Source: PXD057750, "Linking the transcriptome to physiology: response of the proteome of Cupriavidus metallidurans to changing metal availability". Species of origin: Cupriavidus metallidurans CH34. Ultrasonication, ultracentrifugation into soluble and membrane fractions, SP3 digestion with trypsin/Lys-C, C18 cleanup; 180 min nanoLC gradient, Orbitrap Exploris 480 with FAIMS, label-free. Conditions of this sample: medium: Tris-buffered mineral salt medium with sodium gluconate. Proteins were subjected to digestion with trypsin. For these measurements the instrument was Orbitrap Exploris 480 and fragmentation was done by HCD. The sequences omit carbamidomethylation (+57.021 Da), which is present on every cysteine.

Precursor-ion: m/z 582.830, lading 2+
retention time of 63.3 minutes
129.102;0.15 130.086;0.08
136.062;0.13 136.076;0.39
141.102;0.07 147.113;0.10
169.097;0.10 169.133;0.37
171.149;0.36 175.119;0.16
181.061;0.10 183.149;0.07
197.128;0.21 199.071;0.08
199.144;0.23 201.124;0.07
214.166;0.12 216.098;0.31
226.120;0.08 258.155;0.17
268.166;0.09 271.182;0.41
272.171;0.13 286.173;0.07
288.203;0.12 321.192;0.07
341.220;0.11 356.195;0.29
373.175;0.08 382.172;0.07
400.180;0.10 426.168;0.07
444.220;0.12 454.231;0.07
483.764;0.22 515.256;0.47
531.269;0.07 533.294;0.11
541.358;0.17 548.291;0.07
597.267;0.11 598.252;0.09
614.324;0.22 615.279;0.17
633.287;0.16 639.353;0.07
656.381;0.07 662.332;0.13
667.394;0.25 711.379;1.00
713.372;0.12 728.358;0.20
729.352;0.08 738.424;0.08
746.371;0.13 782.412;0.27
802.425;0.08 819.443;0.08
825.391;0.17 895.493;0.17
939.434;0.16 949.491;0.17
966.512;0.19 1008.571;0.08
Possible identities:
  VVFYDIRPR, probability 0.99
Modifications: none
Calculated mass: 1163.6451 Da
Explained intensity: 28%
Cleavages seen: 7 of 8
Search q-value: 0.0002
From protein: D-3-phosphoglycerate dehydrogenase, NAD-binding (serA2, Q1LEM4)
Position in protein: 198-206
Taxon: Cupriavidus metallidurans
Order taken from the database: I6-R7
Interpreted peaks: 136.076 -> imm. Y, 171.149 -> a2, 175.119 -> y1, 199.144 -> b2, 271.182 -> y4 2+, 272.171 -> y2, 426.168 -> int. FYD, 483.764 -> y7 2+, 533.294 -> y8 2+, 541.358 -> y4, 639.353 -> y5-NH3, 656.381 -> y5, 802.425 -> y6-NH3, 819.443 -> y6, 949.491 -> y7-NH3, 966.512 -> y7